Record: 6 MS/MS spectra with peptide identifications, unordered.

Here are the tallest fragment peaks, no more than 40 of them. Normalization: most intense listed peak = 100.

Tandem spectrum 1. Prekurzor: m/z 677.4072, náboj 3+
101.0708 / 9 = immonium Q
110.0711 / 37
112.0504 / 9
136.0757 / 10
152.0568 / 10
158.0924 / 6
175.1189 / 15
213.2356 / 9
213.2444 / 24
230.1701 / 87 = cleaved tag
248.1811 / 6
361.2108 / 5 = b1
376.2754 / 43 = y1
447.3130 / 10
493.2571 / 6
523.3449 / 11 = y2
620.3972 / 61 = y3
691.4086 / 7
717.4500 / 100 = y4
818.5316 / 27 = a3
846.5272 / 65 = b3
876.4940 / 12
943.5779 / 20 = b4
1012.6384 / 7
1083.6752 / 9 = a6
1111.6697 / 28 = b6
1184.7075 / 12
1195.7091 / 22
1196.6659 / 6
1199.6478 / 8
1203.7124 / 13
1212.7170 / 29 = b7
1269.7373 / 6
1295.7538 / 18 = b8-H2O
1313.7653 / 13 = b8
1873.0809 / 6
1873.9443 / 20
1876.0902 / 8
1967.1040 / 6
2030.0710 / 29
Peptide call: (tmt)-MK(tmt)QPPATTPPFK(tmt) (prob. 0.99)
Molecular formula: C86[13C]12H159N18[15N]3O22S
Protein's organism: Homo sapiens

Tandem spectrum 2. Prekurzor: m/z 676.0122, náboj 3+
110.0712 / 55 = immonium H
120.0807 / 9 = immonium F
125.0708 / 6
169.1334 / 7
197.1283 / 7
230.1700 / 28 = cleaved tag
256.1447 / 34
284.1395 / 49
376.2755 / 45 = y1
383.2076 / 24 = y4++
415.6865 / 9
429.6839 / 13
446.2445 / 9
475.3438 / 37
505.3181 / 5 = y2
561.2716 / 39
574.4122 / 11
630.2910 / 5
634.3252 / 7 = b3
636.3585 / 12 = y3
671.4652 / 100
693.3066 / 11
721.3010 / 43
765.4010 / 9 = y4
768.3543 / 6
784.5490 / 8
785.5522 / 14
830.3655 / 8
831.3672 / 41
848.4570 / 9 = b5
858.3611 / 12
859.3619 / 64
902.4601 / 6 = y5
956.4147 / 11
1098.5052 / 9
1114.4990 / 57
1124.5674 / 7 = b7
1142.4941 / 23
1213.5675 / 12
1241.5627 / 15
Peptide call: (tmt)-IC(cam)MLTFEHEMEK(tmt) (prob. 0.99)
Molecular formula: C83[13C]8H146N18[15N]2O25S3
Protein's organism: Homo sapiens

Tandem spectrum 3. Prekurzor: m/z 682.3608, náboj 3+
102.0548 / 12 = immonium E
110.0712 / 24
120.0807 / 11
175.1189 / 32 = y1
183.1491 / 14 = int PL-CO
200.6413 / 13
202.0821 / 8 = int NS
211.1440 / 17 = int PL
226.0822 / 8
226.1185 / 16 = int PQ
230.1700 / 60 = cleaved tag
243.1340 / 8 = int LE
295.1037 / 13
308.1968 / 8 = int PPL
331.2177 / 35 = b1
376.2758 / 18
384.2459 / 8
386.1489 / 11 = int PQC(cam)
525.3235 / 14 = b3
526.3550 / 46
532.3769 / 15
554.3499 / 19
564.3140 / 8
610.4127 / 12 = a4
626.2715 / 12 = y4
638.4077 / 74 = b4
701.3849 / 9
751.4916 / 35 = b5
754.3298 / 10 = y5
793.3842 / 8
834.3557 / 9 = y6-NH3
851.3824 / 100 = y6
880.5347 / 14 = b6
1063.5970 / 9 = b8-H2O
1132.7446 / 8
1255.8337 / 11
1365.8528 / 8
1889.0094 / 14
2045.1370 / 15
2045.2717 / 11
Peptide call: (tmt)-TPPLLENSLPQC(cam)YQR (prob. 0.99)
Molecular formula: C87[13C]4H146N23[15N]O27S
Protein's organism: Homo sapiens

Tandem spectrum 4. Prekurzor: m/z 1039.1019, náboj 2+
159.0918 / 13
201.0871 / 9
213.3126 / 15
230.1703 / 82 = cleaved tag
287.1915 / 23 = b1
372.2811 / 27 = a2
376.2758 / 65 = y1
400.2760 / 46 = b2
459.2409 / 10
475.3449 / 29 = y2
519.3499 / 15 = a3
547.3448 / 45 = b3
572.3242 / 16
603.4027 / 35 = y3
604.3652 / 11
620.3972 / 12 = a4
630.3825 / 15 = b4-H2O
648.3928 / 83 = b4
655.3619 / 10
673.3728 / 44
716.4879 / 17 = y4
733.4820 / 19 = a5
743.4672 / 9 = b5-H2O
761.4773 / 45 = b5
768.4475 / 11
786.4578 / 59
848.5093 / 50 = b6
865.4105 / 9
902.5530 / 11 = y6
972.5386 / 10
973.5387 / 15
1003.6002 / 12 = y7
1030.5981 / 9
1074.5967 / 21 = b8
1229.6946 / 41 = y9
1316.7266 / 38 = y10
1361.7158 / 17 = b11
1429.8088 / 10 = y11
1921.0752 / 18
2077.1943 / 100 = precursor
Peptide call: (tmt)-GLFTISPETGEIQVK(tmt) (prob. 0.99)
Molecular formula: C89[13C]8H159N19[15N]2O28
Protein's organism: Homo sapiens

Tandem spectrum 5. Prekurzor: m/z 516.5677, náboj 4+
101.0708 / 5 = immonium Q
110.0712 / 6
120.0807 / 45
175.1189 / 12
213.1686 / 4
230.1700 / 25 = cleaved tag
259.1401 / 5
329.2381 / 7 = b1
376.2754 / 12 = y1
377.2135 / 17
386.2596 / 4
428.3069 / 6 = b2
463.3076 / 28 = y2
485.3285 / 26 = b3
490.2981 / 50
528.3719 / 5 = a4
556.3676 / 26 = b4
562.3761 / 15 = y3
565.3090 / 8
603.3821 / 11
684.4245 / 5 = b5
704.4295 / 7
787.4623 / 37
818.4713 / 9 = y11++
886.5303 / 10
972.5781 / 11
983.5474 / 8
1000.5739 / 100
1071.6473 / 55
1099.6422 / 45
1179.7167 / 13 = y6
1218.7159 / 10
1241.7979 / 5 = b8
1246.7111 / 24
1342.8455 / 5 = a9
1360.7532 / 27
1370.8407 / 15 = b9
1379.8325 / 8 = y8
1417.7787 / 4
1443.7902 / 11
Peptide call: (tmt)-VVGAQSLK(tmt)EMVSK(tmt) (prob. 0.99)
Molecular formula: C83[13C]12H166N19[15N]3O25S
Protein's organism: Homo sapiens

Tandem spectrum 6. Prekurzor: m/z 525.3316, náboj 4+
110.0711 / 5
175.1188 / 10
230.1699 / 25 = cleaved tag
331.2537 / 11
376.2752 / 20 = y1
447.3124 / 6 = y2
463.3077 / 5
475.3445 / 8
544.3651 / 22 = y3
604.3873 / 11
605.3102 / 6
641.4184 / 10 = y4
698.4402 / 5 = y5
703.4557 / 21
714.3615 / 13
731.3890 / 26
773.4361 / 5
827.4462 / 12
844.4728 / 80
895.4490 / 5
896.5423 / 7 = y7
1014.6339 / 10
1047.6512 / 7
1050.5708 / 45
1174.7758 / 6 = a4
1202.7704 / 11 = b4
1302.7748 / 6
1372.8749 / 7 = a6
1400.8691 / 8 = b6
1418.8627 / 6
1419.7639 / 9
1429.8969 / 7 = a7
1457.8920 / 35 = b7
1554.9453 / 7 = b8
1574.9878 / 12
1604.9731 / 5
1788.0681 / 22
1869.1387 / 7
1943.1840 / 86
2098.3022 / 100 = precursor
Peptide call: (tmt)-EK(tmt)EK(tmt)PTGPPAK(tmt) (prob. 0.99)
Molecular formula: C84[13C]16H168N18[15N]4O25
Protein's organism: Homo sapiens

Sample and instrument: Organism: Homo sapiens. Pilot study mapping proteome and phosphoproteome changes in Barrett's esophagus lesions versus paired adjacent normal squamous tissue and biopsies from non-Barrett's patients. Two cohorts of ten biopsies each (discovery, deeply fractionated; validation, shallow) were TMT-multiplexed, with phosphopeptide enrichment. Proteins were proteolysed with trypsin. Acquisition instrument: Q Exactive HF-X. Fragments with a clear isotope pattern were recalculated as singly charged ions.